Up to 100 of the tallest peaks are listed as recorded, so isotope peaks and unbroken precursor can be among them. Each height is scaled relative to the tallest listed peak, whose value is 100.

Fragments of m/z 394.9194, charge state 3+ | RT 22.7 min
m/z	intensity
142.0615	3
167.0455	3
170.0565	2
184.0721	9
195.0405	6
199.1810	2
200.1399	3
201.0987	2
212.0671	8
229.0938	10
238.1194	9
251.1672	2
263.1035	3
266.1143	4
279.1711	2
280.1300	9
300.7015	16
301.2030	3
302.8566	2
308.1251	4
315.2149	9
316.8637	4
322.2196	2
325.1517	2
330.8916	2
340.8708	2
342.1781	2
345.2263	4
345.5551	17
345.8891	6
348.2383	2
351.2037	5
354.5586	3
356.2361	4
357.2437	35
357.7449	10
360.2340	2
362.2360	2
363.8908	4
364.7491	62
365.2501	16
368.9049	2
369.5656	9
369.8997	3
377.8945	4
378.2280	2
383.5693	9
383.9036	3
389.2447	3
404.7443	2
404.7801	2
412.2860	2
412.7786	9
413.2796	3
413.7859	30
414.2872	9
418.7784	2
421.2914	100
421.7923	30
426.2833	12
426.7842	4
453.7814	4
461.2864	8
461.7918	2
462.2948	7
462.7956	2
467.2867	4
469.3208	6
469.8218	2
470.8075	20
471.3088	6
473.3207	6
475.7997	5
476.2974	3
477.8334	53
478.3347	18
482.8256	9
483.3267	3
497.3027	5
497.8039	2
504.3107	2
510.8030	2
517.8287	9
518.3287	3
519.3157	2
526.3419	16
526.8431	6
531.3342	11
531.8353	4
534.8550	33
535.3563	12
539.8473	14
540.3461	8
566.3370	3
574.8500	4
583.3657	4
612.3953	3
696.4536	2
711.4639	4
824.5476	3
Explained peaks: 473.3207 -> y4, 315.2149 -> y5++ +R, 364.7491 -> y6++ +V, 421.2914 -> y7++ +L, 477.8334 -> y8++ +I, 534.8550 -> y9++ +N, 229.0938 -> b2 +NN, 342.1781 -> b3 +I, 200.1399 -> y3-NH3++, 612.3953 -> y5-NH3, 711.4639 -> y6-NH3, 356.2361 -> y6-NH3++, 824.5476 -> y7-NH3, 412.7786 -> y7-NH3++, 469.3208 -> y8-NH3++, 526.3419 -> y9-NH3++, 212.0671 -> b2-NH3, 325.1517 -> b3-NH3, 201.0987 -> a2, 389.2447 -> precursor-NH3+++, 426.2833 -> internal LVRG, 365.2501 -> y6++ isotope, 413.2796 -> y7-NH3++ isotope, 421.7923 -> y7++ isotope, 469.8218 -> y8-NH3++ isotope, 478.3347 -> y8++ isotope, 526.8431 -> y9-NH3++ isotope, 535.3563 -> y9++ isotope
Proposed sequence: NNILVRGIRK
Match confidence: almost certain
Mods: none
Chemical formula: C51H95N19O13
Calculated mass: 1181.7357 Da
Error: +0.6 ppm
Intensity explained: 52%
Bond coverage: 6 of 9
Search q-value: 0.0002
Order taken from the database: G7-K10

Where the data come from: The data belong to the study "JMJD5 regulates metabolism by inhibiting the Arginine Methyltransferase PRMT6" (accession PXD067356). Organisms in this study: Homo sapiens and Mus musculus. Sample conditions: genotype: JMJD5 wild type. Enzyme: trypsin. The peptide ions were fragmented by HCD; the mass spectrometer was Orbitrap Fusion Lumos.